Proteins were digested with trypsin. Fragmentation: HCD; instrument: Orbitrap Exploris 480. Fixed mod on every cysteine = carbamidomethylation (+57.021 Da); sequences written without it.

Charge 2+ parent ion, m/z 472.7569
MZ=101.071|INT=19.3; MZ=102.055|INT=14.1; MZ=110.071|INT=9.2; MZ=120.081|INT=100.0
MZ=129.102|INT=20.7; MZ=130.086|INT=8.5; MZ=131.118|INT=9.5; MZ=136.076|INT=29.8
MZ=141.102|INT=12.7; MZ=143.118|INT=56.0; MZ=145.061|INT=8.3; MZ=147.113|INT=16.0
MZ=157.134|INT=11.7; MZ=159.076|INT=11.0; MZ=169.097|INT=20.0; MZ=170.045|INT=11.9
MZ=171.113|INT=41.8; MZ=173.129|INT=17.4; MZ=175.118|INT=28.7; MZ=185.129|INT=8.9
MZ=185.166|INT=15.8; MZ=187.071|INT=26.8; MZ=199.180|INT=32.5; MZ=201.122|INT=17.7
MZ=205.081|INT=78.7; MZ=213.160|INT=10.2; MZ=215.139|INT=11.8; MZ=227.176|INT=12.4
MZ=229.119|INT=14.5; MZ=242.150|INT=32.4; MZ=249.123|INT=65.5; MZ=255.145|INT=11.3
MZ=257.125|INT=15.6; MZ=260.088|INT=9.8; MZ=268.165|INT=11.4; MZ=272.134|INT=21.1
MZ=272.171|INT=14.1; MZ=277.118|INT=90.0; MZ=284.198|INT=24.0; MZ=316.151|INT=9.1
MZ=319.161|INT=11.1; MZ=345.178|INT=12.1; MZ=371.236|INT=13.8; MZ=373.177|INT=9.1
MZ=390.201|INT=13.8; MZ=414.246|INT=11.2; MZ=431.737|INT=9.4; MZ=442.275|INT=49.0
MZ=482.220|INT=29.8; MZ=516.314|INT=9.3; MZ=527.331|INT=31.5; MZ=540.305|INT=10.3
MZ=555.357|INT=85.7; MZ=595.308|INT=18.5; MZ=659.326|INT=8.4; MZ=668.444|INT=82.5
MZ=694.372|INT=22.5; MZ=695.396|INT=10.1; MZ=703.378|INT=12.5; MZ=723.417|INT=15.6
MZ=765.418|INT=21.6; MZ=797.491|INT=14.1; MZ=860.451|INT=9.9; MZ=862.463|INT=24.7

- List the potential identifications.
  1) GLLQQSLDA, 98%

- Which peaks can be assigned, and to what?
  205.081 = y2, 171.113 = b2, 284.198 = b3, 540.305 = b5, 187.071 = y2-H2O, 723.417 = b7-NH3, 143.118 = a2, 101.071 = immonium Q

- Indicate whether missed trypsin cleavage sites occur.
  No, none.